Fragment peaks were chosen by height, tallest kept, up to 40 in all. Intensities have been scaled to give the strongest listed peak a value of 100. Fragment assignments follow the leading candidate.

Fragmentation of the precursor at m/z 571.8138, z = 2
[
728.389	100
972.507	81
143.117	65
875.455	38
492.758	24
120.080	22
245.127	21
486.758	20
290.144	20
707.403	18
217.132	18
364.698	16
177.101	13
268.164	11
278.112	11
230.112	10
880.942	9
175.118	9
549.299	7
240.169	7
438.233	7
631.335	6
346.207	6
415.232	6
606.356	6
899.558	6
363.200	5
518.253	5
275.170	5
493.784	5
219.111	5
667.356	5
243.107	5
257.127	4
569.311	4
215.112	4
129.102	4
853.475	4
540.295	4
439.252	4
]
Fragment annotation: y1 = 175.12; y2 = 290.14; y4 = 518.25; y5 = 631.34; y6 = 728.39; y6^2 = 364.70; y7 = 875.46; y7^2 = 438.23; y8 = 972.51; y8^2 = 486.76; b2 = 268.16; b3 = 415.23; b7 = 853.48; a1 = 143.12; a2 = 240.17; PF-28 internal = 217.13; PF internal = 245.13; PIID internal = 439.25; immonium F = 120.08
Interpretation: (cam)-LPFPIIDDR
Probability correct: 85%
Not ruled out: something unlisted [15%]
Elemental formula: C53H83N13O15
Monoisotopic mass: 1141.6132 Da
Mass error: -0.1 ppm
Neutral mass: 1141.613 Da
Order taken from the database: I6-D7

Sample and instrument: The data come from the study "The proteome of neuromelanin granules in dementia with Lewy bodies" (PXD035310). The biological material was derived from Homo sapiens. Proteins were digested with trypsin. Fragmentation by HCD; spectra measured on Orbitrap Fusion Lumos.